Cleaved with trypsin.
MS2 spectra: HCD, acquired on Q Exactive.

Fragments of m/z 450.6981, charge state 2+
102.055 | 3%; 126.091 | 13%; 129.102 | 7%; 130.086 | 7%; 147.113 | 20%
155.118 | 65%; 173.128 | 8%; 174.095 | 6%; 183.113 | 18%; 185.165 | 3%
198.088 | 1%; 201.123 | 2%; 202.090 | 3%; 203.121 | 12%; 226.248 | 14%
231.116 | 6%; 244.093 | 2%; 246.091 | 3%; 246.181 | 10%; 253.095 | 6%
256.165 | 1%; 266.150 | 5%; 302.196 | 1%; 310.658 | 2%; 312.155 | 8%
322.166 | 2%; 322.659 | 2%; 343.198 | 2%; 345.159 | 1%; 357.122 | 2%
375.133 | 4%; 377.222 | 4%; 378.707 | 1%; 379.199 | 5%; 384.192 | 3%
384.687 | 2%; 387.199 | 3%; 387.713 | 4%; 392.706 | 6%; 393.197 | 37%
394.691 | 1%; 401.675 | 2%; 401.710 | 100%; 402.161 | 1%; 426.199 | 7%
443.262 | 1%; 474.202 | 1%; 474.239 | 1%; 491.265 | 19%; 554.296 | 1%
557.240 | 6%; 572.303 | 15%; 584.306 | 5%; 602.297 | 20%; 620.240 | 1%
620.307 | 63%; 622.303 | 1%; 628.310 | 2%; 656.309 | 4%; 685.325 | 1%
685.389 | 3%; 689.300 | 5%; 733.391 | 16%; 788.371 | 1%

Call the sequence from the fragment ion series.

The neutral mass calculated from the precursor m/z 450.6981 and charge 2+ is 899.382 Da.

y series, read from the C-terminus, starting from water plus a proton (19.018):
y1 147.113: +128.095 = K
y2 246.181: +99.068 = V
y3 377.222: +131.041 = M
y4 491.265: +114.043 = N
y5 620.307: +129.042 = E
y6 733.391: +113.084 = L/I
Gap between the last y ion and the whole peptide (MH+): 167.00 = S(+79.97)

S(+79.97)LENMVK, calculated mass 899.382 Da, is the peptide that was matched. The steps do not tell L from I, so the letters chosen there are not shown by the ladders.

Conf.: 99%
Peak identities:
precursor-H3PO4 2+	401.710
y5	620.307
y1	147.113
y5-H2O	602.297
y4	491.265
b2-H3PO4	183.113
y6	733.391
internal-MV-CO	203.121
y2	246.181
b3-H3PO4	312.155
y1-NH3	130.086
y1-H2O	129.102
b4-H3PO4	426.199
a2	253.095
internal-MV	231.116
b5-H3PO4	557.240
internal-ENM	375.133
y3	377.222
b6-H3PO4	656.309
imm. E	102.055
internal-NM	246.091
internal-EN	244.093
internal-ENM-H2O	357.122
y5 2+	310.658
internal-NMV	345.159
y4-NH3	474.239
internal-ENMV	474.202